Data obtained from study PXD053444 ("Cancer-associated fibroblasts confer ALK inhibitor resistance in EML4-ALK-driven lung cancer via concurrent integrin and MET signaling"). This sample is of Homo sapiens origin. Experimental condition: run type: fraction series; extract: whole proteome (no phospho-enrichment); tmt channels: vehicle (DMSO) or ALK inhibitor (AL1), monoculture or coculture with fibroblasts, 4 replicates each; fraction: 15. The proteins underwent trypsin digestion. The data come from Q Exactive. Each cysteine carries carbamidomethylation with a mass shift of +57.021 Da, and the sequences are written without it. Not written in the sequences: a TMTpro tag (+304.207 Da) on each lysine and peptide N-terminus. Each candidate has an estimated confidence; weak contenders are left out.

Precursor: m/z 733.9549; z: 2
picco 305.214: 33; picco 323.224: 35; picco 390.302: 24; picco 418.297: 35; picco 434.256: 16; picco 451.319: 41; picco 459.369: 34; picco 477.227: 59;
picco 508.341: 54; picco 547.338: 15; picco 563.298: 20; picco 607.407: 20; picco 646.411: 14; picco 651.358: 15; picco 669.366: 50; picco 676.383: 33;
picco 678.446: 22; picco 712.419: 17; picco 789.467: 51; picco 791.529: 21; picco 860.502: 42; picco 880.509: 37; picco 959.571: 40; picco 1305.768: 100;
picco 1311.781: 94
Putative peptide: EELLAVGK
Estimated probability: 99%
Alternative assignments: -
Modifications: only the fixed ones | Formula: C54[13C]14H117N11[15N]4O19 | Monoisotopic mass: 1465.9001 Da | Explained intensity: 43% | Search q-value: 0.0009 | Protein match: Proliferation marker protein Ki-67 (MKI67, P46013) | Protein's organism: Homo sapiens | Neutral mass: 1465.895 Da | Residues whose order the peaks leave open: none
Matched peaks:
y1	451.319
y2	508.341
y3	607.407
y4	678.446
y5	791.529
b1	434.256
b2	563.298
b3	676.383
b4	789.467
b5	860.502
b6	959.571
intact tag	305.214